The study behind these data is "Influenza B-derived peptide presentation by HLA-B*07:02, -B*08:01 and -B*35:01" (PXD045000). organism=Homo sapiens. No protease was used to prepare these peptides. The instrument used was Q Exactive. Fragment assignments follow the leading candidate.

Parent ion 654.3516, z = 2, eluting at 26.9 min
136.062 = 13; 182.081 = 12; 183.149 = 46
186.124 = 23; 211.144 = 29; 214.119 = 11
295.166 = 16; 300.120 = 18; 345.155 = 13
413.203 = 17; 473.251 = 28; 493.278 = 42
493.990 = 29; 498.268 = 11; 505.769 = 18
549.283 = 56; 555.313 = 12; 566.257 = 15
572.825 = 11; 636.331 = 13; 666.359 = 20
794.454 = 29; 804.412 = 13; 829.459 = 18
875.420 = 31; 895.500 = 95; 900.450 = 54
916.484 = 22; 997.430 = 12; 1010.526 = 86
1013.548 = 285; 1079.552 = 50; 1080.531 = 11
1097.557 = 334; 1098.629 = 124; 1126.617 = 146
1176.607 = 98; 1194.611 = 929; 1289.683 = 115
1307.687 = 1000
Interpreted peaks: {"182.081": "y1 +Y", "295.166": "y2 +I", "666.359": "y5 +RSQ", "794.454": "y6 +K", "895.500": "y7 +T", "1010.526": "y8 +D", "505.769": "y8^2+", "1097.557": "y9 +S", "549.283": "y9^2+", "1194.611": "y10 +P", "211.144": "b2 +LP", "413.203": "b4 +SD", "1013.548": "b9", "1126.617": "b10 +I", "1079.552": "y9-H2O", "1080.531": "y9-NH3", "1176.607": "y10-H2O", "498.268": "b9-H2O^2+", "183.149": "a2", "1098.629": "a10", "300.120": "internal PSD"}
ID: LPSDTKRSQIY
How sure: 99%
PTMs: none; Molecular formula: C57H94N16O19; Calculated mass: 1306.6881 Da; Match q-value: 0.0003; Source protein: X-ray repair cross-complementing protein 6 (XRCC6, P12956); Measured neutral mass: 1306.689 Da